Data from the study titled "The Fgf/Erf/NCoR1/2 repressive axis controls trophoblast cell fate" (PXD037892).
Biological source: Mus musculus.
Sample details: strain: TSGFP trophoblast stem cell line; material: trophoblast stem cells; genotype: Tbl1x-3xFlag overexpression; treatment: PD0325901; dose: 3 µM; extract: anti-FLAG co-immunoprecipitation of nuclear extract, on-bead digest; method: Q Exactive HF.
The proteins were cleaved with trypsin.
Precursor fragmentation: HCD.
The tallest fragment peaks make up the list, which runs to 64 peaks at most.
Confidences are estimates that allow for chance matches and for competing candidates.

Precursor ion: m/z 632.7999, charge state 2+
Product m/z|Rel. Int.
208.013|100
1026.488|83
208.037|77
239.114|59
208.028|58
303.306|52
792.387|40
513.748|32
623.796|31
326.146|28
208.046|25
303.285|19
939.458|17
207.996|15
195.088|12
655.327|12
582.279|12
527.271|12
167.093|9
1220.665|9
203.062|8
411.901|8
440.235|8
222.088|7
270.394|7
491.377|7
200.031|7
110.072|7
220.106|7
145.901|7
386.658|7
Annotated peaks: 110.072 Imm-H | 239.114 b2 | 326.146 b3 | 440.235 y3 | 513.748 y8++ | 527.271 y4 | 582.279 y9++ | 623.796 p-H2O++ | 655.327 y5 | 792.387 y6 | 939.458 y7 | 1026.488 y8
Hits:
#1 THSFHQSQHR (0.99)
Modified residues: none | Elemental formula: C53H77N21O16 | Calculated monoisotopic mass: 1263.5857 Da | Explained intensity: 44% | Bonds covered: 7 of 9 | Source protein: Periphilin-1 (Pphln1, Q8K2H1) | Organism: Mus musculus | Measured neutral mass: 1263.585 Da | Order not fixed by the main ion series: Q8-R10